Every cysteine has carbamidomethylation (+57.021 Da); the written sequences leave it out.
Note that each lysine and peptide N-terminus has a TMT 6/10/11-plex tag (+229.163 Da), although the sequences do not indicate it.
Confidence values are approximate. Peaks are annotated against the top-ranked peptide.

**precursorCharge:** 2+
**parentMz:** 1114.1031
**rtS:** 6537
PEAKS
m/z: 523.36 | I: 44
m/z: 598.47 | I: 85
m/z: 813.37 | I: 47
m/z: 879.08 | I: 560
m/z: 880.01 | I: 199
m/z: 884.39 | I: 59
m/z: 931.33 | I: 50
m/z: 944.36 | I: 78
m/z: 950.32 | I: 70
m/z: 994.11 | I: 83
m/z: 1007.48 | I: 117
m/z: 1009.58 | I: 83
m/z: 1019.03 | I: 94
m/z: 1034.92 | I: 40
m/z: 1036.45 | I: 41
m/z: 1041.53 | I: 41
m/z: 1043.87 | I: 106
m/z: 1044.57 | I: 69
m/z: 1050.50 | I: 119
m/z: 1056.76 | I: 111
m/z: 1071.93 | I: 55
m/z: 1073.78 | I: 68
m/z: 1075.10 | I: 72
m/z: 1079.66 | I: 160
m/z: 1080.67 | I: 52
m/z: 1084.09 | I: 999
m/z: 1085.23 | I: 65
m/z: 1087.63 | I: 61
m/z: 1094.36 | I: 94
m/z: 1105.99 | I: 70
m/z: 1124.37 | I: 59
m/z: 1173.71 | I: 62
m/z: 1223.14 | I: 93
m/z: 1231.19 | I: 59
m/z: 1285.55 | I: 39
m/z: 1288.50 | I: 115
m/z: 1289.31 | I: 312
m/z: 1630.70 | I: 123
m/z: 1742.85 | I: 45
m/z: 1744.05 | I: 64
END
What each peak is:
- y2, 523.36
- y9, 1285.55
- y14, 1742.85
- b4, 598.47
- b7, 813.37
- b9, 1056.76
Suggested sequence: GVVIGTGENSEFGEVFK, probability 0.90
Precursor error: -1.0 ppm
Matched intensity: 8%
Backbone bonds with an ion: 6 of 16
Protein: Calcium-transporting ATPase type 2C member 1 (ATP2C1, P98194)
Residues: 230-246

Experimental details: Sample source (organism): Homo sapiens. Proteolytic enzyme: trypsin. These are CID spectra acquired on Orbitrap Fusion Lumos. Expect fragment mass errors of up to 0.5 m/z.